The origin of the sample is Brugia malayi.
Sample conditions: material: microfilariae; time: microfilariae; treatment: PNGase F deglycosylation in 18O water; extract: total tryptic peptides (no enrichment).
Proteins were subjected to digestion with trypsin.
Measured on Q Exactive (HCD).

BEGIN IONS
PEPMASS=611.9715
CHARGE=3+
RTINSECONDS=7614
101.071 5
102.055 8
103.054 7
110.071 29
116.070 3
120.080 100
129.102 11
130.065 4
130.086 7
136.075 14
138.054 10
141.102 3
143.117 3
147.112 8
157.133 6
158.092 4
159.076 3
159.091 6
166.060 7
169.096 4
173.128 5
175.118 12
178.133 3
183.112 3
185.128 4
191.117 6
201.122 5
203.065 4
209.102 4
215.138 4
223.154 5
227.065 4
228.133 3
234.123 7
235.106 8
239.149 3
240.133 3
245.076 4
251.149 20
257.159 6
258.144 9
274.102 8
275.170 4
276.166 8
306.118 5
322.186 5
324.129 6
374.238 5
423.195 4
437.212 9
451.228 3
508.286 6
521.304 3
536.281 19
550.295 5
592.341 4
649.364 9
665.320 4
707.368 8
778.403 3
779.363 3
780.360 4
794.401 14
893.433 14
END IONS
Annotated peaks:
147.11 y1
275.17 y2
374.24 y3
521.30 y4
592.34 y5
707.37 y6
794.40 y7
251.15 b2
322.19 b3
437.21 b4
536.28 b5
649.36 b6
778.40 b7
893.43 b8
129.10 y1-H2O
130.09 y1-NH3
257.16 y2-H2O
258.14 y2-NH3
223.15 a2
508.29 a5
203.07 internal SD
209.10 internal HA
227.07 internal ED-H2O
228.13 internal VQ
235.11 internal FS
245.08 internal ED
274.10 internal SDA
324.13 internal HAD
423.20 internal HADV
101.07 imm(Q)
102.06 imm(E)
110.07 imm(H)
120.08 imm(F)
Best match: LHADVIEDFSDAFVQK
Confidence in the match: almost certain, 99%
Other possibilities: none in contention
PTMs: none
Precursor mass error: -1.0 ppm
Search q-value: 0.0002
Protein match: Uridine 5'-monophosphate synthase (bma-umps-1, A0A0J9Y162)
Species: Brugia malayi
Precursor neutral mass: 1832.893 Da